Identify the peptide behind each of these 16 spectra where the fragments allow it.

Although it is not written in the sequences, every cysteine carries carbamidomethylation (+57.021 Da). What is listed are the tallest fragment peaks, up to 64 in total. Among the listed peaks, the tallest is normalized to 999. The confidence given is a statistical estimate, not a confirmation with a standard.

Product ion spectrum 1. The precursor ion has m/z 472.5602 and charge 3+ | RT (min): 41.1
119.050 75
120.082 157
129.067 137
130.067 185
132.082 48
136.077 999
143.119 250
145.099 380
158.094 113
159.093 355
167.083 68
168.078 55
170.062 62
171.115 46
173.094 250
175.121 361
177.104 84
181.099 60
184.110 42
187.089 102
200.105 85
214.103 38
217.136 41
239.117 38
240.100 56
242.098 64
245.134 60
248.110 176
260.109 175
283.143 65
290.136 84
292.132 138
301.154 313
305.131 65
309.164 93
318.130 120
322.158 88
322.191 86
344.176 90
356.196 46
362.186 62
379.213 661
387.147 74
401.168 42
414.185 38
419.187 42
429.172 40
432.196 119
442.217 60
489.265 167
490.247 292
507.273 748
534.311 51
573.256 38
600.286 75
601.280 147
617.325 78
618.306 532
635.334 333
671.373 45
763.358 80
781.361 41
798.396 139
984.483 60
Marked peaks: {"y(1) +R": 175.121, "y(2) +F": 322.191, "y(3) +G": 379.213, "y(4) +Q": 507.273, "y(5) +Q": 635.334, "y(6) +Y": 798.396, "y(7) +W": 984.483, "b(2) +TA": 173.094, "b(3) +Q": 301.154, "b(4) +M": 432.196, "y(1)-NH3": 158.094, "y(3)-NH3": 362.186, "y(4)-H2O": 489.265, "y(4)-NH3": 490.247, "y(5)-NH3": 618.306, "b(3)-H2O": 283.143, "b(4)-H2O": 414.185, "a(2)": 145.099, "AQ internal": 200.105, "QM internal": 260.109, "MW-CO internal": 290.136, "YQ internal": 292.132, "MW internal": 318.130, "Imm-F": 120.082, "Imm-Y": 136.077, "Imm-W": 159.093}
Best match: TAQMWYQQGFR
Match confidence: 99%
Chemical formula: C64H90N18O17S
Calculated mass: 1414.6452 Da
Source protein: DNA polymerase lambda (POLL, Q9UGP5)

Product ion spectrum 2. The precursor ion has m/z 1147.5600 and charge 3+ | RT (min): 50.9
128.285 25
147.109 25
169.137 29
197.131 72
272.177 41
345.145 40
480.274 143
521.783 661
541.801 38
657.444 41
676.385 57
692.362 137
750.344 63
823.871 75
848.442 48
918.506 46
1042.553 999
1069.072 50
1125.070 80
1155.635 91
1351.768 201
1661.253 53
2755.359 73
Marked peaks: {"y(2) +PR": 272.177, "y(4) +AH": 480.274, "y(6) +PD": 692.362, "y(8) +GV": 848.442, "y(10) +PP": 1042.553, "y(10) 2+": 521.783, "y(11) +I": 1155.635, "y(13) +PV": 1351.768, "y(13) 2+": 676.385, "b(14) 2+": 750.344, "b(15) 2+ +F": 823.871, "PV-CO internal": 169.137, "PV internal": 197.131, "SQE internal": 345.145}
Best match: LSHGSDIESSDLEEFVSQEPVIPPGVPDAHPR
Match confidence: 60%
Not ruled out: none of these (confidence 40%)

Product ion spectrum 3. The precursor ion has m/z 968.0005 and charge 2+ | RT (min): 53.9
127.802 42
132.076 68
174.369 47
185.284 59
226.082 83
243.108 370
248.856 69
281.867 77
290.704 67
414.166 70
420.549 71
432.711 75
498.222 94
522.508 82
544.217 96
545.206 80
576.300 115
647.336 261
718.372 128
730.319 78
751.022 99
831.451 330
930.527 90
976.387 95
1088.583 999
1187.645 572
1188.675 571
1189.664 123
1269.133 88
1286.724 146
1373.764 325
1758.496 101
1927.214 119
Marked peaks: {"y(5)": 576.300, "y(6) +A": 647.336, "y(7) +A": 718.372, "y(8) +L": 831.451, "y(9) +V": 930.527, "y(11) +GT": 1088.583, "y(12) +V": 1187.645, "y(13) +V": 1286.724, "y(14) +S": 1373.764, "b(2) +NQ": 243.108, "b(4) +GN": 414.166, "b(2)-NH3": 226.082, "b(5)-NH3": 544.217, "b(7)-NH3": 730.319}
Best match: NQGNFSVVGTVLAATQAEK isolated at M+1
Match confidence: 90%
Chemical formula: C83H136N24O29
Calculated mass: 1932.9905 Da
Source protein: Zinc finger C2HC domain-containing protein 1C (ZC2HC1C, Q53FD0)

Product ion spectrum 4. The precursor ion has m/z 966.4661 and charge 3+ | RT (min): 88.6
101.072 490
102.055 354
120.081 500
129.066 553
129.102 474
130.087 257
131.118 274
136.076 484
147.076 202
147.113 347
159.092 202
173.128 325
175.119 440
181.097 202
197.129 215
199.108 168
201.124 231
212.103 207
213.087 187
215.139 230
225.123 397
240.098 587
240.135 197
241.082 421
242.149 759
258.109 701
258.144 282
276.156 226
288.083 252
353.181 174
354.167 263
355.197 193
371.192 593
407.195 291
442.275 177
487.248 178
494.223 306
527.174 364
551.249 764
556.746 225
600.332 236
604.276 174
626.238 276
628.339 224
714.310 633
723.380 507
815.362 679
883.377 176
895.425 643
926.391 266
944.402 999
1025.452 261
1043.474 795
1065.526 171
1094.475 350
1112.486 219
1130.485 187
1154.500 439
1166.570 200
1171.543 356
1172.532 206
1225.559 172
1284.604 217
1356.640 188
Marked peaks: {"y(1) +K": 147.113, "y(2) +E": 276.156, "y(3) +M": 407.195, "y(4) +S": 494.223, "y(5) +G": 551.249, "y(6) +Y": 714.310, "y(7) +T": 815.362, "y(8) +E": 944.402, "y(10) +QV": 1171.543, "y(11) +L": 1284.604, "b(2) +EQ": 258.109, "b(10)": 1043.474, "b(11) +S": 1130.485, "b(13) +IL": 1356.640, "y(1)-H2O": 129.102, "y(1)-NH3": 130.087, "y(2)-H2O": 258.144, "y(8)-H2O": 926.391, "y(10)-NH3": 1154.500, "b(2)-H2O": 240.098, "b(2)-NH3": 241.082, "b(5)-H2O": 527.174, "b(6)-H2O": 626.238, "b(8)-H2O": 883.377, "b(10)-H2O": 1025.452, "b(11)-H2O": 1112.486, "b(11)-H2O 2+": 556.746, "b(12)-H2O": 1225.559, "a(1)": 102.055, "SI-CO internal": 173.128, "SI internal": 201.124, "LQ internal": 242.149, "N[Deamidated]GD internal": 288.083, "LQE-H2O internal": 353.181, "LQE internal": 371.192, "Imm-Q": 101.072, "Imm-Y": 136.076}
Best match: EQN[Deamidated]GDVKEAASILQELQVETYGSMEK
Match confidence: 98%
Chemical formula: C122H197N31O48S
Calculated mass: 2896.3648 Da
Source protein: 26S proteasome non-ATPase regulatory subunit 12 (PSMD12, O00232)

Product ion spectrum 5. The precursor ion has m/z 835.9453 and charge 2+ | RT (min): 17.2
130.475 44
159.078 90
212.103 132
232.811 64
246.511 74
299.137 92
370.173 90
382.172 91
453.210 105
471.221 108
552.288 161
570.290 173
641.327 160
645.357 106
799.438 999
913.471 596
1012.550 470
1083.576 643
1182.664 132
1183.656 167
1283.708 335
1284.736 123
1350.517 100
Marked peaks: {"y(6)": 645.357, "y(8) +PG": 799.438, "y(9) +N": 913.471, "y(10) +V": 1012.550, "y(11) +A": 1083.576, "y(12) +V": 1182.664, "y(13) +T": 1283.708, "b(2) +AS": 159.078, "b(3)-H2O": 212.103, "b(4)-H2O": 299.137, "b(5)-H2O": 370.173, "b(6)-H2O": 471.221, "b(7)-H2O": 570.290, "b(8)-H2O": 641.327}
Best match: ASASATVAVNPGPDTKGK
Match confidence: 90%
Chemical formula: C70H119N21O26
Calculated mass: 1669.8635 Da
Source protein: Beta-crystallin B1 (CRYBB1, P53674)

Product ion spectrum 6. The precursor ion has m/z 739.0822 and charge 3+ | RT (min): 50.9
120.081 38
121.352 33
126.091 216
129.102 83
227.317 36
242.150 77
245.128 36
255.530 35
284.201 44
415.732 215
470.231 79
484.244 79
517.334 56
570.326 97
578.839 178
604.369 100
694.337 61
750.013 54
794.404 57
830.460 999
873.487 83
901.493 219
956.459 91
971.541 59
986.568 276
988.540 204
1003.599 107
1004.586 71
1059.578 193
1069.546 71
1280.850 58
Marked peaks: {"y(5)": 517.334, "y(6) +S": 604.369, "y(8) +PE": 830.460, "y(8) 2+": 415.732, "y(9) +A": 901.493, "y(10) +S": 988.540, "y(11) +A": 1059.578, "b(7)": 873.487, "b(8) +I": 986.568, "b(9) 2+ +K[Acetyl]": 578.839, "y(1)-H2O": 129.102, "b(9)-NH3 2+": 570.326, "IQ internal": 242.150, "PESGL internal": 484.244, "Imm-F": 120.081, "Imm-K(ac)-NH3": 126.091}
Best match: FKEIQNLIK[Acetyl]ASAPESGLLSK
Match confidence: 45%
Not ruled out: [Acetyl]-FKEIQNLIKASAPESGLLSK (confidence 45%)
The doubt is over which residue is modified.
Source protein: Isochorismatase domain-containing protein 1 (ISOC1, Q96CN7)

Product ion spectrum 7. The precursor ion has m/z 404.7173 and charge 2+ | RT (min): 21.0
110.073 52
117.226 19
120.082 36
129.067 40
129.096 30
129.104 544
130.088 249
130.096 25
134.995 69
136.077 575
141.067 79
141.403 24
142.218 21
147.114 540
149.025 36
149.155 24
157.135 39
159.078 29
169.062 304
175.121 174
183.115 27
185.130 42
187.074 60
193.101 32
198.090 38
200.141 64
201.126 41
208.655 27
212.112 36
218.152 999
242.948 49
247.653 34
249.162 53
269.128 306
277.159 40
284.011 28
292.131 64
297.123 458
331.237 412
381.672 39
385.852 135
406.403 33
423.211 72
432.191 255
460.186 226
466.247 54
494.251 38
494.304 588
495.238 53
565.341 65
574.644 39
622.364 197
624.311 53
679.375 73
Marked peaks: {"y(1) +K": 147.114, "y(2) +A": 218.152, "y(3) +I": 331.237, "y(4) +Y": 494.304, "y(4) 2+": 247.653, "y(5) +A": 565.341, "y(6) +G": 622.364, "b(2) +EG": 187.074, "y(1)-H2O": 129.104, "y(1)-NH3": 130.088, "y(2)-H2O": 200.141, "y(2)-NH3": 201.126, "b(2)-H2O": 169.062, "b(4)-H2O": 297.123, "b(5)-H2O": 460.186, "a(2)": 159.078, "GA internal": 129.067, "IA-CO internal": 157.135, "IA internal": 185.130, "YI-CO internal": 249.162, "YI internal": 277.159, "GAY internal": 292.131, "Imm-Y": 136.077}
Best match: EGGAYIAK
Match confidence: 99%
Chemical formula: C36H57N9O12
Calculated mass: 807.4127 Da
Source protein: Terminal nucleotidyltransferase 4A (TENT4A, Q5XG87)

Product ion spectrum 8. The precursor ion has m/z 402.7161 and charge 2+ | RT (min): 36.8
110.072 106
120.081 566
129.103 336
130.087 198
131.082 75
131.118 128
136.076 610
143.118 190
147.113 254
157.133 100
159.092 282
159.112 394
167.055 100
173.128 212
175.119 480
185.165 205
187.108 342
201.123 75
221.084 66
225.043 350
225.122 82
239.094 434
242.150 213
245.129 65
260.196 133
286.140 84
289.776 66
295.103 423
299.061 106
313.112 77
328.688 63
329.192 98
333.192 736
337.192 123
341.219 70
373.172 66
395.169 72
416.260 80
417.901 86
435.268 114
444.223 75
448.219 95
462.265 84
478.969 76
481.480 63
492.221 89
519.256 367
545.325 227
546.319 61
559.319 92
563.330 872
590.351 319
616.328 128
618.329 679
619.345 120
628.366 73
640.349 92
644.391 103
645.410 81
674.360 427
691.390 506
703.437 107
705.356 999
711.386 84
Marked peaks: {"y(1) +K": 147.113, "y(2) +W": 333.192, "y(3) +D": 448.219, "y(4) +A": 519.256, "y(5) +V": 618.329, "y(6) +S": 705.356, "b(2) +VS": 187.108, "y(1)-H2O": 129.103, "y(1)-NH3": 130.087, "a(2)": 159.112, "VAD internal": 286.140, "SVAD internal": 373.172, "Imm-W": 159.092}
Best match: VSVADWK
Match confidence: 99%
Chemical formula: C37H57N9O11
Calculated mass: 803.4178 Da
Source protein: Eukaryotic translation initiation factor 2-alpha kinase 3 (EIF2AK3, Q9NZJ5)

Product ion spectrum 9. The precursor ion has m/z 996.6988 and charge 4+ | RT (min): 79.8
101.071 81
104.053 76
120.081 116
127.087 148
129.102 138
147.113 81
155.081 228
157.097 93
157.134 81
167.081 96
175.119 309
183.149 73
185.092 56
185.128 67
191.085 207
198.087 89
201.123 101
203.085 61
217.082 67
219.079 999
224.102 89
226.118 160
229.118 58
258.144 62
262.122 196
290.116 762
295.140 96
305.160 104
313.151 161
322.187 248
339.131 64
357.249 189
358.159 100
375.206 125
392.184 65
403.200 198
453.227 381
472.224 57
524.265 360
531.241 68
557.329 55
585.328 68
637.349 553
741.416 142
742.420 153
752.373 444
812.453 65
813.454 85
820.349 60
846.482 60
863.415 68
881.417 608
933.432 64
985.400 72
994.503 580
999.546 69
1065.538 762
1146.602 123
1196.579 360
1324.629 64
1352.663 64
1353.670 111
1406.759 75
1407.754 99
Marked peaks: {"y(1) +R": 175.119, "y(2) +F": 322.187, "y(3) +M": 453.227, "y(4) +A": 524.265, "y(5) +L": 637.349, "y(6) +D": 752.373, "y(7) +E": 881.417, "y(8) +L": 994.503, "y(9) +A": 1065.538, "y(10) +M": 1196.579, "y(11) +Q": 1324.629, "b(2) +M[Oxidation]A": 219.079, "b(3) +A": 290.116, "b(4) +I": 403.200, "b(8)": 820.349, "b(9) +I": 933.432, "y(2)-NH3": 305.160, "y(7)-H2O": 863.415, "b(2)-CH4SO": 155.081, "b(3)-CH4SO": 226.118, "b(5)-H2O": 472.224, "a(2)": 191.085, "a(3)": 262.122, "a(4)": 375.206, "GV-CO internal": 129.102, "GV internal": 157.097, "AI-CO internal": 157.134, "PS-H2O internal": 167.081, "PS internal": 185.092, "AI internal": 185.128, "IS internal": 201.123, "MA internal": 203.085, "SE internal": 217.082, "DL internal": 229.118, "SIG internal": 258.144, "PSQ-H2O internal": 295.140, "PSQ internal": 313.151, "LED internal": 358.159, "Imm-Q": 101.071, "Imm-M": 104.053, "Imm-F": 120.081}
Best match: M[Oxidation]AAISESNINLCGSHCGVSIGEDGPSQMALEDLAMFR
Match confidence: 90%
Chemical formula: C163H263N47O59S5
Calculated mass: 3982.7628 Da
Source protein: Transketolase (TKT, P29401)

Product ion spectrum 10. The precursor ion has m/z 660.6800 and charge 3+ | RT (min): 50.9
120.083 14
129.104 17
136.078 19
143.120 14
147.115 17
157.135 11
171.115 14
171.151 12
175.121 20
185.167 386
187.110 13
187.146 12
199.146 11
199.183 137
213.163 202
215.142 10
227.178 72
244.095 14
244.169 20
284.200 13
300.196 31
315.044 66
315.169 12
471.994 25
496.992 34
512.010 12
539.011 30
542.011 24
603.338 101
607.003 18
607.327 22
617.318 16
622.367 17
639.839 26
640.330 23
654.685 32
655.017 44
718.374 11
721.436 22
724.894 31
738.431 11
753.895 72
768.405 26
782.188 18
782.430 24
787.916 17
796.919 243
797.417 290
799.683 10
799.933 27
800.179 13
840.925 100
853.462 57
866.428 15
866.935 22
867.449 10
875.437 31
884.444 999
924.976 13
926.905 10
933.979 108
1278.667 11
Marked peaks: {"y(1) +R": 175.121, "y(9) 2+": 603.338, "y(11) 2+ +WD": 753.895, "y(12) 2+ +S": 797.417, "y(13) 2+ +S": 840.925, "y(14) 2+ +S": 884.444, "y(15) 2+ +V": 933.979, "b(2) +IV": 213.163, "b(3) +S": 300.196, "y(14)-H2O 2+": 875.437, "y(15)-H2O 2+": 924.976, "a(2)": 185.167, "precursor-H2O 3+": 654.685, "VS internal": 187.110, "Imm-Y": 136.078, "precursor-H2O 3+ iso1": 655.017}
Best match: IVSSSWDGNLRLWQYR
Match confidence: 90%
Chemical formula: C90H134N26O25
Calculated mass: 1979.0013 Da
Source protein: DDB1- and CUL4-associated factor 11 (DCAF11, Q8TEB1)

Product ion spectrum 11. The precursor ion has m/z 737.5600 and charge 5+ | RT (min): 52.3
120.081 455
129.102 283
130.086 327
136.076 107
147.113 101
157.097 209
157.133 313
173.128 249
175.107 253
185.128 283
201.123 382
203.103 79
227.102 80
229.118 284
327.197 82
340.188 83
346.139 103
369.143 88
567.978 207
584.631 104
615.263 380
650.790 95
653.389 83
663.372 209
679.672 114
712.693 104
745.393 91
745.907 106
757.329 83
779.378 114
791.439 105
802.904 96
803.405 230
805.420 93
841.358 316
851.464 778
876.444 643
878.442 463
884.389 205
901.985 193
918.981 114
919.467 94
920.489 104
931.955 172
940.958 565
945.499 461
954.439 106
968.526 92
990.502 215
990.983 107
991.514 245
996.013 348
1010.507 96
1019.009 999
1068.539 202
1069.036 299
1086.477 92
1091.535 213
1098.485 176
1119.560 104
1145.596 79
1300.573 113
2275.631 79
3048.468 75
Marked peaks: {"y(1) +K": 147.113, "y(5)": 653.389, "y(5) 2+": 327.197, "y(8) +SLD": 968.526, "y(12) 2+": 745.393, "y(13) 2+ +D": 802.904, "y(14) 2+ +F": 876.444, "y(14) 3+": 584.631, "y(15) 2+ +E": 940.958, "y(16) 2+ +V": 990.502, "y(17) 2+ +G": 1019.009, "y(17) 3+": 679.672, "y(18) 2+ +V": 1068.539, "y(18) 3+": 712.693, "b(2) +TT": 203.103, "b(9)": 1086.477, "b(11) +VD": 1300.573, "b(11) 2+": 650.790, "y(1)-H2O": 129.102, "y(1)-NH3": 130.086, "y(15)-H2O 2+": 931.955, "y(17)-NH3 2+": 1010.507, "b(8)-NH3": 954.439, "a(2)": 175.107, "Imm-F": 120.081, "Imm-Y": 136.076, "y(18) 2+ iso1": 1069.036}
Best match: TTSTFRNYDVDFTVGVEFDEYTKSLDNRHVK
Match confidence: 90%
Chemical formula: C163H243N43O55
Calculated mass: 3682.7540 Da
Source protein: Retinol-binding protein 2 (RBP2, P50120)

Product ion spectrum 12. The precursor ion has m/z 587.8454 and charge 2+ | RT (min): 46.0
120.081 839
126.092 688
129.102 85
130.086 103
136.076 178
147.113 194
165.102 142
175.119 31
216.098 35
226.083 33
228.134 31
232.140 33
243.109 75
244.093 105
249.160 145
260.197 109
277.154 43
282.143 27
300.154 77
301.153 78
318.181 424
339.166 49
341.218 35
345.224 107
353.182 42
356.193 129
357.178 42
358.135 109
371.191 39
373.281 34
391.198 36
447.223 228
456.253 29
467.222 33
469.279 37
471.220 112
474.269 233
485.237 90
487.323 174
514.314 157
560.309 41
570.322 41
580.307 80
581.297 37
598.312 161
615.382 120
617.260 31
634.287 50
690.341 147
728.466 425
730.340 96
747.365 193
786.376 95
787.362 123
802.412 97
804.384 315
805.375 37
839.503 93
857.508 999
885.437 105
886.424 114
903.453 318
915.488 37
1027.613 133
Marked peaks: {"y(1) +K": 147.113, "y(2) +I": 260.197, "y(3) +L": 373.281, "y(4) +N": 487.323, "y(5) +Q": 615.382, "y(6) +I": 728.466, "y(7) +E": 857.508, "b(2) +[Acetyl]-FK": 318.181, "b(3) +E": 447.223, "b(4) +I": 560.309, "b(6) +QN": 802.412, "b(7) +L": 915.488, "y(1)-H2O": 129.102, "y(1)-NH3": 130.086, "y(7)-H2O": 839.503, "b(2)-NH3": 301.153, "NL internal": 228.134, "QN internal": 243.109, "NLI internal": 341.218, "EIQ-H2O internal": 353.182, "IQN internal": 356.193, "EIQ internal": 371.191, "IQNL internal": 469.279, "EIQN internal": 485.237, "Imm-F": 120.081}
Best match: [Acetyl]-FKEIQNLIK
Match confidence: 60%
Not ruled out: FK[Acetyl]EIQNLIK (confidence 35%)
The doubt is over which residue is modified.
Source protein: Isochorismatase domain-containing protein 1 (ISOC1, Q96CN7)

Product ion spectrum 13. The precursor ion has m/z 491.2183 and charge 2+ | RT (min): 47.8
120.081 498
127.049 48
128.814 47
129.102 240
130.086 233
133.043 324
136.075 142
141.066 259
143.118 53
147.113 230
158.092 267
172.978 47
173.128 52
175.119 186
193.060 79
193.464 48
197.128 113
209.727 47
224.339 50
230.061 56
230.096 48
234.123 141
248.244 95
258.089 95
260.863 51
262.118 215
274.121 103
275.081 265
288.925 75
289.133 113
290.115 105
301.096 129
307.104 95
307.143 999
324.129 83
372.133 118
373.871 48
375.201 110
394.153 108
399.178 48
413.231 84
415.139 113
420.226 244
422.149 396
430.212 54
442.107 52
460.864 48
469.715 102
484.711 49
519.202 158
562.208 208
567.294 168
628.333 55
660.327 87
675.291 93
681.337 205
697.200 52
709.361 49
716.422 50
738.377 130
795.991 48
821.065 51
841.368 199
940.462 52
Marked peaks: {"y(1) +K": 147.113, "y(2) +C": 307.143, "y(3) +I": 420.226, "y(4) +F": 567.294, "y(5) +N": 681.337, "y(6) +C": 841.368, "b(1) +[Carbamyl]-P": 141.066, "b(2) +C": 301.096, "b(3) +N": 415.139, "b(4) +F": 562.208, "b(5) +I": 675.291, "y(1)-H2O": 129.102, "y(1)-NH3": 130.086, "y(2)-H2O": 289.133, "y(2)-NH3": 290.115, "NF-CO internal": 234.123, "NF internal": 262.118, "IC internal": 274.121, "CN internal": 275.081, "NFI internal": 375.201, "CNF internal": 422.149, "Imm-F": 120.081, "Imm-C(cam)": 133.043}
Best match: [Carbamyl]-PCNFICK
Match confidence: 99%
Chemical formula: C41H64N12O12S2
Calculated mass: 980.4208 Da
Source protein: Fibrillin-1 (FBN1, P35555)

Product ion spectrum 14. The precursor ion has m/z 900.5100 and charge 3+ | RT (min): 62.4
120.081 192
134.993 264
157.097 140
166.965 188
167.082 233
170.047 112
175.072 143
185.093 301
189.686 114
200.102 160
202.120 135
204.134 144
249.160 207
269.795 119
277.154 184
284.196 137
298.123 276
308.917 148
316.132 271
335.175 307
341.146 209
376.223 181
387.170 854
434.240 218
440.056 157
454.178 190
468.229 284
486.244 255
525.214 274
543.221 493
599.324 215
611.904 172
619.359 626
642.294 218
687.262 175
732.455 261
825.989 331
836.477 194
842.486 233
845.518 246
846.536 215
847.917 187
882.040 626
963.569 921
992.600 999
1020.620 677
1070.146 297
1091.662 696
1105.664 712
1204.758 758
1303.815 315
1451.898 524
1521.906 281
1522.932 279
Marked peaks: {"y(2) +GK": 204.134, "y(3) +M": 335.175, "y(4) +V": 434.240, "y(6) +GK": 619.359, "y(7) +L": 732.455, "y(8) +L": 845.518, "y(9) +F": 992.600, "y(10) +V": 1091.662, "y(11) +L": 1204.758, "y(12) +V": 1303.815, "y(14) +AF": 1521.906, "y(15) 2+ +Q[Deamidated]": 825.989, "y(18) 2+ +LYI": 1020.620, "y(19) 2+ +V": 1070.146, "y(20) 2+ +A": 1105.664, "y(23) 3+ +PSM": 842.486, "b(2) +SS": 175.072, "b(4)-H2O": 341.146, "b(6)-H2O": 543.221, "b(7)-H2O": 642.294, "SP-CO internal": 157.097, "SP-H2O internal": 167.082, "SP internal": 185.093, "LY-CO internal": 249.160, "LY internal": 277.154, "AVL internal": 284.196, "PSM-H2O internal": 298.123, "PSM internal": 316.132, "VLY internal": 376.223, "PSMA internal": 387.170, "PSMAVL internal": 599.324, "Imm-F": 120.081}
Best match: SSPSMAVLYIQ[Deamidated]AFVLVFLLGKVMGK
Match confidence: 70%
Not ruled out: SSPSMAVLYIQAFVLVFLLGKVMGK isolated at M+1 (confidence 25%)
The 1 Da shift has two readings: isotope or deamidation.
Source protein: E3 ubiquitin-protein ligase synoviolin (SYVN1, Q86TM6)

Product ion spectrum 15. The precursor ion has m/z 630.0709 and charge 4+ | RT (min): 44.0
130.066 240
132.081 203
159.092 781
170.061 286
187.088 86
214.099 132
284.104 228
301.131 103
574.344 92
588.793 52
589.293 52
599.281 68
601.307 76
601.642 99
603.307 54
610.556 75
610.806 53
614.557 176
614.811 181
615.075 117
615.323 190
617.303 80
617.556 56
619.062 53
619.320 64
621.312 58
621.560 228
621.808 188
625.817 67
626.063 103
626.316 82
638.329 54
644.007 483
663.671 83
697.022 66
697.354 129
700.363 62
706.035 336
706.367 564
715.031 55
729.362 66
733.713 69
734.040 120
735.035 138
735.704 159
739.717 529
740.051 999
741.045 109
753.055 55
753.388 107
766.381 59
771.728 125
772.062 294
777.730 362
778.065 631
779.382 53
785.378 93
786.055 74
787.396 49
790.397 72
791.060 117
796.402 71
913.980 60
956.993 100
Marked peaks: {"y(9) 2+": 574.344, "y(16) 3+": 644.007, "y(17) 3+ +W": 706.035, "y(18) 3+ +T": 739.717, "y(19) 3+ +N": 777.730, "b(2) +WN": 301.131, "b(19) 3+": 791.060, "y(16)-NH3 2+": 956.993, "b(2)-NH3": 284.104, "precursor-NH3 4+": 625.817, "Imm-W": 159.092, "precursor-NH3 4+ iso1": 626.063, "precursor-NH3 4+ iso2": 626.316, "y(17) 3+ iso1": 706.367, "y(18) 3+ iso1": 740.051, "y(19) 3+ iso1": 778.065}
Best match: WNTWSSSYRSDRLMSFRPIK
Match confidence: 90%
Chemical formula: C113H169N33O31S
Calculated mass: 2516.2383 Da
Source protein: Beta-crystallin B1 (CRYBB1, P53674)

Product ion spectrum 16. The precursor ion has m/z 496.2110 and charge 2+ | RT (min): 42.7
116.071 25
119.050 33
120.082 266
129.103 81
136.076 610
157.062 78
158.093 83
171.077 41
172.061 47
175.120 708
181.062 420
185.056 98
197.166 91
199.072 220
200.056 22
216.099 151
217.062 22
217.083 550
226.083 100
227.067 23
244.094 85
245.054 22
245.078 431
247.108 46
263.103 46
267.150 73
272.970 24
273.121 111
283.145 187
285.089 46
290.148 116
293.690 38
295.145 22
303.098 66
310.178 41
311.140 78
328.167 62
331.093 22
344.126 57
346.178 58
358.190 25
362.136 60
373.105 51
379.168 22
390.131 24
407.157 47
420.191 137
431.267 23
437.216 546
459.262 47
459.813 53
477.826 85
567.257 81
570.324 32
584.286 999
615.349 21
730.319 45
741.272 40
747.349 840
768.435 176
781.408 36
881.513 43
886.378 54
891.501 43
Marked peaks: {"y(1) +R": 175.120, "y(2) +D": 290.148, "y(3) +F": 437.216, "y(4) +F": 584.286, "y(5) +Y": 747.349, "b(2) +N[Deamidated]E": 245.078, "y(1)-NH3": 158.093, "y(2)-NH3": 273.121, "y(3)-NH3": 420.191, "y(4)-NH3": 567.257, "y(5)-NH3": 730.319, "b(2)-H2O": 227.067, "b(3)-H2O": 390.131, "a(2)": 217.083, "FD internal": 263.103, "FF-CO internal": 267.150, "YF-CO internal": 283.145, "FF internal": 295.145, "YF internal": 311.140, "Imm-F": 120.082, "Imm-Y": 136.076}
Best match: N[Deamidated]EYFFDR
Match confidence: 98%
Chemical formula: C46H58N10O15
Calculated mass: 990.4083 Da

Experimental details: The origin of the sample is Homo sapiens. Peptides were generated by digestion with trypsin. Frag. method: HCD.